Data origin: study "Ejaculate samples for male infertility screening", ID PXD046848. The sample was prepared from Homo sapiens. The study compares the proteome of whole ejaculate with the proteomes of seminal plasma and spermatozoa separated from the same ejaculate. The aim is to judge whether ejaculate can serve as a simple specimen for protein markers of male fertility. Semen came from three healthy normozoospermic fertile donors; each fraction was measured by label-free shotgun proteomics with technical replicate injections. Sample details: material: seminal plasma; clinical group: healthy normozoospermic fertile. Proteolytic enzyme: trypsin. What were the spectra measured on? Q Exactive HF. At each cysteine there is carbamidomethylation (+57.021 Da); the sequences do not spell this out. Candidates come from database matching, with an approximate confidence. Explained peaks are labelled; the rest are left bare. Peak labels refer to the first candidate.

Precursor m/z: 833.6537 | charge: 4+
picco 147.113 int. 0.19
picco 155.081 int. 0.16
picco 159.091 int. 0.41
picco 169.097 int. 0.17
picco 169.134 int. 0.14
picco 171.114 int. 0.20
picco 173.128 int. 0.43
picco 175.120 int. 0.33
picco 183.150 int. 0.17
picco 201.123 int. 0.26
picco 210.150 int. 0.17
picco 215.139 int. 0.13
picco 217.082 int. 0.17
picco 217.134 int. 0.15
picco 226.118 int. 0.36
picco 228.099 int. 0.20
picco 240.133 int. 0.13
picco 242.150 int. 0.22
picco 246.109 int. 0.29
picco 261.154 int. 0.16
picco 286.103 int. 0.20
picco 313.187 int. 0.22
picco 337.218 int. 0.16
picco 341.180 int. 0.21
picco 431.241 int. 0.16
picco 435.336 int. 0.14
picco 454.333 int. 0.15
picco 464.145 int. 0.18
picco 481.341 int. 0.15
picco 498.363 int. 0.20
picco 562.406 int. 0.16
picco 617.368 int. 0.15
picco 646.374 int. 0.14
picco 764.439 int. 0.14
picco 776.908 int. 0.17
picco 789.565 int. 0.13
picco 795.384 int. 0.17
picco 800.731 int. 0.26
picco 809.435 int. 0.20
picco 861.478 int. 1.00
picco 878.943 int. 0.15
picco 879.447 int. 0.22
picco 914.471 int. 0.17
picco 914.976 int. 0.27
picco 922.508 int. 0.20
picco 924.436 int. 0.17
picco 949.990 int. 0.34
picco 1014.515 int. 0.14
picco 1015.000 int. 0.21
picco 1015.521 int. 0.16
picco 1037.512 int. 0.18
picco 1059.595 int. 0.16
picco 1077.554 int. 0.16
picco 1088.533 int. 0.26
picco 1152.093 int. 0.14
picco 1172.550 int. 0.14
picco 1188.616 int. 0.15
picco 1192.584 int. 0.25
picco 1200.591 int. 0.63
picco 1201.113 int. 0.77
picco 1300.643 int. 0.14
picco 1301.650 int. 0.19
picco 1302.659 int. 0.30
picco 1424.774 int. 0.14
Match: unidentified
Observed mass: 3330.586 Da